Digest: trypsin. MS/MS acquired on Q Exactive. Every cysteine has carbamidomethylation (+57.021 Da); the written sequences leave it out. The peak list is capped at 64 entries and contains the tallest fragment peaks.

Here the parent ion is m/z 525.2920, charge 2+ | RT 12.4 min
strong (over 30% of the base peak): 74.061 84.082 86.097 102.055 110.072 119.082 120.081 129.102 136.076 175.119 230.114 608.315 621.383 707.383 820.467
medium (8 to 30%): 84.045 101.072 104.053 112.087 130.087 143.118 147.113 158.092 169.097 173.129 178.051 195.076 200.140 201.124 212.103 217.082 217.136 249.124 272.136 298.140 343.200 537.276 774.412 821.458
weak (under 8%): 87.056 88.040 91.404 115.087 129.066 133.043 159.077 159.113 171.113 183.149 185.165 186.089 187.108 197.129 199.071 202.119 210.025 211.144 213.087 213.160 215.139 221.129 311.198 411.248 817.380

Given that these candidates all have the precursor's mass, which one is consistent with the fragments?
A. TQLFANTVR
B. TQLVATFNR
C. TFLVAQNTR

(B)
How many b and y ions does each candidate match? 5 for A, 7 for B and 3 for C.

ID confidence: near certain, 99%
Matched peaks:
mz,ion
74.061,a_1
84.045,imm Q-NH3
86.097,imm L/I
87.056,imm N
101.072,imm Q
112.087,imm R-NH3
120.081,imm F
143.118,int. VA-CO
158.092,y_1-NH3
171.113,int. VA
175.119,y_1
185.165,int. LV-CO
202.119,a_2
212.103,b_2-H2O
213.087,b_2-NH3
213.160,int. LV
221.129,int. TF-CO
230.114,b_2
249.124,int. TF
272.136,y_2-NH3
343.200,b_3
537.276,y_4
608.315,y_5
707.383,y_6
820.467,y_7